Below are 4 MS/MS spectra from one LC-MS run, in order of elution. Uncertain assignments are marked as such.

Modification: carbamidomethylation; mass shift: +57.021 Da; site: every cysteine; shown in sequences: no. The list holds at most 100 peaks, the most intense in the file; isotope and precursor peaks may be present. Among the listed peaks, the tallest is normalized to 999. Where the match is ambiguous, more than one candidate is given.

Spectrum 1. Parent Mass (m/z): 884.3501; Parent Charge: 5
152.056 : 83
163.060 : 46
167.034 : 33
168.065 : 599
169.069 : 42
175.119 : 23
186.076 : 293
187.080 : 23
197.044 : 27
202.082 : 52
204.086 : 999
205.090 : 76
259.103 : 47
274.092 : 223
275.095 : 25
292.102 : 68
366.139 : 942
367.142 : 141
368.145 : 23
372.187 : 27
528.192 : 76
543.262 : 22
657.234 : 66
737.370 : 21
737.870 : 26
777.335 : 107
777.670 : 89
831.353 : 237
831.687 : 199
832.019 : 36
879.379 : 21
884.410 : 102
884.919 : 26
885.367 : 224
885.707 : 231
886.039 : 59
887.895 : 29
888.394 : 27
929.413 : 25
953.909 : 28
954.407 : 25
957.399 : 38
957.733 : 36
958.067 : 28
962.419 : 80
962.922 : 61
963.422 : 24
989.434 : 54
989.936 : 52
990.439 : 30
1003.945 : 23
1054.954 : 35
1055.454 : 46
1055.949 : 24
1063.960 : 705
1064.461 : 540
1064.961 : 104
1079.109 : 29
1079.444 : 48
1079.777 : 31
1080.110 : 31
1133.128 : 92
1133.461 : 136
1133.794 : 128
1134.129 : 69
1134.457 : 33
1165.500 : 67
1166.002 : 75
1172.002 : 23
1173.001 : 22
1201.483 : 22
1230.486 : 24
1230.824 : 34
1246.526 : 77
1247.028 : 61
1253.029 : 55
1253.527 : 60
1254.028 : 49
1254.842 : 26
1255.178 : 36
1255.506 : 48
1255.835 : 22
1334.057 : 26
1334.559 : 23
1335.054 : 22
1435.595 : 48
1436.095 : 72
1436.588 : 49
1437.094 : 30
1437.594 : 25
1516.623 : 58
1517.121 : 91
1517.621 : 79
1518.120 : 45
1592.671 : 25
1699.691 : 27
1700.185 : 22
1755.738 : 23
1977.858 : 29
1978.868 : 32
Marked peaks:
m/z 204.086: oxonium HexNAc
m/z 366.139: oxonium HexHexNAc
m/z 168.065: oxonium HexNAc-2H2O
m/z 186.076: oxonium HexNAc-H2O
m/z 274.092: oxonium NeuAc-H2O
m/z 367.142: oxonium HexHexNAc M+1
m/z 205.090: oxonium HexNAc M+1
m/z 528.192: oxonium Hex2HexNAc
m/z 292.102: oxonium NeuAc
m/z 657.234: oxonium HexHexNAcNeuAc
m/z 1253.527: Y4++ M+1
m/z 1253.029: Y4++
m/z 989.434: Y1++
m/z 989.936: Y1++ M+1
m/z 1254.028: Y4++ M+2
m/z 169.069: oxonium HexNAc-2H2O M+1
m/z 1978.868: Y1 M+1
m/z 990.439: Y1++ M+2
m/z 887.895: Y0++
m/z 1977.858: Y1
m/z 888.394: Y0++ M+1
m/z 1334.057: Y5++
m/z 275.095: oxonium NeuAc-H2O M+1
m/z 368.145: oxonium HexHexNAc M+2
m/z 1334.559: Y5++ M+1
m/z 1172.002: Y3++
m/z 175.119: y1
m/z 187.080: oxonium HexNAc-H2O M+1
m/z 1335.054: Y5++ M+2
Top hit: NHTHGACLVECPSHR, glycosylated (about 2642 Da of glycan, composition uncertain), taking the precursor as the M+1 isotope peak [fairly high]

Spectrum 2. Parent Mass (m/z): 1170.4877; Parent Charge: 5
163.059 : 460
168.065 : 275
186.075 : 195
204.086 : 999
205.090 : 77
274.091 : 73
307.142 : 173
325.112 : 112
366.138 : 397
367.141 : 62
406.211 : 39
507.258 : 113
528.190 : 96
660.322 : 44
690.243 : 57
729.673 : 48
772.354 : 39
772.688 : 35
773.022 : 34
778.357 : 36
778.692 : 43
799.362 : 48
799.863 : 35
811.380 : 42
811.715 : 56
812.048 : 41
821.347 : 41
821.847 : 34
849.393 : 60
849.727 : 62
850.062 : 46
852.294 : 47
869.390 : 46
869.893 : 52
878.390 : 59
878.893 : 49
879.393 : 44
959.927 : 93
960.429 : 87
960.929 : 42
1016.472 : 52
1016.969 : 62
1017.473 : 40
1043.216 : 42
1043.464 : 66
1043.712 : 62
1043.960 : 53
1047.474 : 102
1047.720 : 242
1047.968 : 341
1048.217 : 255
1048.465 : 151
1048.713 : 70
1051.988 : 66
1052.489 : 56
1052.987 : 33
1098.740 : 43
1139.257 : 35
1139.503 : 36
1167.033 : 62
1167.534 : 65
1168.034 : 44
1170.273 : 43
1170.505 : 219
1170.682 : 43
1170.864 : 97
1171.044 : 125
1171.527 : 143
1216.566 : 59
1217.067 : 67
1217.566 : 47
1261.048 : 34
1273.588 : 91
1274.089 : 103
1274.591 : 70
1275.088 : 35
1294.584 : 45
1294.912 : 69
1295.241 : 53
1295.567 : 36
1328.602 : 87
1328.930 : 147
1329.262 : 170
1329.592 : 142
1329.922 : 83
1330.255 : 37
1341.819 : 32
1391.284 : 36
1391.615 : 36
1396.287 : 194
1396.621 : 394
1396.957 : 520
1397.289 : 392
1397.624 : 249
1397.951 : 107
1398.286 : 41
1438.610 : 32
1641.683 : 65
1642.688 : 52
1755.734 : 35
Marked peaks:
m/z 204.086: oxonium HexNAc
m/z 1396.957: Y1+++ M+2
m/z 366.138: oxonium HexHexNAc
m/z 1396.621: Y1+++ M+1
m/z 1397.289: Y1+++ M+3
m/z 1047.968: Y1++++ M+2
m/z 168.065: oxonium HexNAc-2H2O
m/z 1048.217: Y1++++ M+3
m/z 1047.720: Y1++++ M+1
m/z 186.075: oxonium HexNAc-H2O
m/z 1396.287: Y1+++
m/z 307.142: y2
m/z 1329.262: Y0+++ M+2
m/z 1328.930: Y0+++ M+1
m/z 1329.592: Y0+++ M+3
m/z 507.258: y4
m/z 1274.089: b22++ M+1
m/z 1047.474: Y1++++
m/z 528.190: oxonium Hex2HexNAc
m/z 959.927: b16++
m/z 1273.588: b22++
m/z 960.429: b16++ M+1
m/z 1328.602: Y0+++
m/z 205.090: oxonium HexNAc M+1
m/z 1274.591: b22++ M+2
m/z 1217.067: b21++ M+1
m/z 1051.988: b18++
m/z 1167.534: b20++ M+1
m/z 1167.033: b20++
m/z 367.141: oxonium HexHexNAc M+1
m/z 849.727: b22+++ M+1
m/z 1016.969: b17++ M+1
m/z 849.393: b22+++
m/z 878.390: b15++
m/z 1216.566: b21++
m/z 1052.489: b18++ M+1
m/z 811.715: b21+++ M+1
m/z 1016.472: b17++
m/z 869.893: b15-H2O++ M+1
m/z 878.893: b15++ M+1
m/z 799.362: b13++
m/z 1217.566: b21++ M+2
m/z 850.062: b22+++ M+2
m/z 869.390: b15-H2O++
m/z 1168.034: b20++ M+2
m/z 879.393: b15++ M+2
m/z 660.322: b5
m/z 778.692: b20+++ M+1
m/z 811.380: b21+++
m/z 960.929: b16++ M+2
m/z 812.048: b21+++ M+2
m/z 1017.473: b17++ M+2
m/z 406.211: y3
m/z 778.357: b20+++
m/z 1275.088: b22++ M+3
m/z 799.863: b13++ M+1
m/z 1052.987: b18++ M+2
m/z 1438.610: y12
Top hit: RCSQKPVTHCVEDGTYLATEVNPADTCCNITVCK, glycosylated (about 1865 Da of glycan, composition uncertain) [fairly high]

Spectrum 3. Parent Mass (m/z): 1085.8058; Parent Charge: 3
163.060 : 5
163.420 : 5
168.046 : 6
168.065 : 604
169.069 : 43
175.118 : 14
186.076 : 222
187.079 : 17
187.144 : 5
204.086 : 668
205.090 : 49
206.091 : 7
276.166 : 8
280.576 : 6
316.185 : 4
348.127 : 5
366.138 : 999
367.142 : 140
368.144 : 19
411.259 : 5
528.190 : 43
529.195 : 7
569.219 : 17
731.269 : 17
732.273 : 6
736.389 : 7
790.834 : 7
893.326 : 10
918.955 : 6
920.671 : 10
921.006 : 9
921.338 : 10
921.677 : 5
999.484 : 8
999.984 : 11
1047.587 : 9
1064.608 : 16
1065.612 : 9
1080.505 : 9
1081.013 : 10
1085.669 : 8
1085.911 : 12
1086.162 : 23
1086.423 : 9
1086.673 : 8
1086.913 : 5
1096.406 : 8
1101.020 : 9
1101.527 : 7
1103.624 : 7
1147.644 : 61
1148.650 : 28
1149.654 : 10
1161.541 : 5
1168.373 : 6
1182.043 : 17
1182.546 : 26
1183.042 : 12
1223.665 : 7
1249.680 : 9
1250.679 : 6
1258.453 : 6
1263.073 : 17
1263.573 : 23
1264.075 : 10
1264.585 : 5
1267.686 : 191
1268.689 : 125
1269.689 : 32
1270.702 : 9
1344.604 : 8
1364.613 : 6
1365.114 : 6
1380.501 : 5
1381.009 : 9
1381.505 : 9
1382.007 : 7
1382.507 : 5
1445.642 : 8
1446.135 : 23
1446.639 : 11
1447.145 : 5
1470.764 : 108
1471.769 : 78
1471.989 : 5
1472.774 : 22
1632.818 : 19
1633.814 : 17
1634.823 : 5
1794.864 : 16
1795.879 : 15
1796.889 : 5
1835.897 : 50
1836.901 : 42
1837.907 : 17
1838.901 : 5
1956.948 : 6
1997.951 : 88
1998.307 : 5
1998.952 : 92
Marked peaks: none made
Top hit: unknown

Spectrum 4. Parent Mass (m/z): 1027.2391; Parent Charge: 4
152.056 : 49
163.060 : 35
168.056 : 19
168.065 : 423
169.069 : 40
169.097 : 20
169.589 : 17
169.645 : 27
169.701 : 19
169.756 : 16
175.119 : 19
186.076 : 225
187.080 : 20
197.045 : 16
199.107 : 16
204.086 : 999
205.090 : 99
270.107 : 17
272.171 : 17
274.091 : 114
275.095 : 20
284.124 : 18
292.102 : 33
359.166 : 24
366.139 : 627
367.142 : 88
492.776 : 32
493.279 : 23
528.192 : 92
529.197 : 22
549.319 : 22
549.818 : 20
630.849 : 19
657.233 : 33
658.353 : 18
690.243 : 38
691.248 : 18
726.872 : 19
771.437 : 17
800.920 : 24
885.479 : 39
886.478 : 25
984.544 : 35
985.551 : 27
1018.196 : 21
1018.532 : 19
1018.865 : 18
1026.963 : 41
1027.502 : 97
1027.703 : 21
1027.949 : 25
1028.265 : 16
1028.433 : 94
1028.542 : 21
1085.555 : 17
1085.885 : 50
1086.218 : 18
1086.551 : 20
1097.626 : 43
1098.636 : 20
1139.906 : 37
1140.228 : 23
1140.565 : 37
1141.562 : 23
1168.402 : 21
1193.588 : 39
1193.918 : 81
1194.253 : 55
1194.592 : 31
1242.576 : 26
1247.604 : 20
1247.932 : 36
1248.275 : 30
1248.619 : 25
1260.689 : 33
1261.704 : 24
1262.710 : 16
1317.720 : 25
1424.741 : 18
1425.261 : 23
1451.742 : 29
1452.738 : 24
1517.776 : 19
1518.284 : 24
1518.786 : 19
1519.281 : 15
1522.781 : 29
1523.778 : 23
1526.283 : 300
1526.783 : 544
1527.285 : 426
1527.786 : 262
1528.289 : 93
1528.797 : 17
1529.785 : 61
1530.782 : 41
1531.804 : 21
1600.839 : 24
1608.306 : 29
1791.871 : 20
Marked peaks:
m/z 204.086: oxonium HexNAc
m/z 366.139: oxonium HexHexNAc
m/z 1526.783: Y1++ M+1
m/z 1527.285: Y1++ M+2
m/z 168.065: oxonium HexNAc-2H2O
m/z 1526.283: Y1++
m/z 1527.786: Y1++ M+3
m/z 186.076: oxonium HexNAc-H2O
m/z 205.090: oxonium HexNAc M+1
m/z 528.192: oxonium Hex2HexNAc
m/z 367.142: oxonium HexHexNAc M+1
m/z 1193.918: Y4+++ M+1
m/z 1529.785: b14
m/z 1194.253: Y4+++ M+2
m/z 1085.885: Y2+++ M+1
m/z 1097.626: b10
m/z 1530.782: b14 M+1
m/z 169.069: oxonium HexNAc-2H2O M+1
m/z 885.479: b8
m/z 1193.588: Y4+++
m/z 1247.932: Y5+++ M+1
m/z 984.544: b9
m/z 1260.689: b11
m/z 492.776: b9++
m/z 1194.592: Y4+++ M+3
m/z 1248.275: Y5+++ M+2
m/z 985.551: b9 M+1
m/z 1317.720: b12
m/z 1248.619: Y5+++ M+3
m/z 886.478: b8 M+1
m/z 359.166: b3
m/z 1600.839: b15
m/z 800.920: b15++
m/z 493.279: b9++ M+1
m/z 549.319: b10++
m/z 529.197: oxonium Hex2HexNAc M+1
m/z 169.097: int AP
m/z 549.818: b10++ M+1
m/z 187.080: oxonium HexNAc-H2O M+1
m/z 1098.636: b10 M+1
m/z 1247.604: Y5+++
m/z 1086.551: Y2+++ M+3
m/z 175.119: y1
m/z 630.849: b11++
m/z 1424.741: Y0++
m/z 658.353: b6
m/z 1086.218: Y2+++ M+2
m/z 284.124: int PDA
m/z 771.437: b7
m/z 1085.555: Y2+++
m/z 270.107: int GPD
m/z 199.107: int PT
Top hit: RSDSVILNVLYGPDAPTISPLNTSYR carrying about 1257 Da of N-glycan of unsettled composition [fairly high]

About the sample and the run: Protease used: trypsin. Precursor fragmentation: HCD.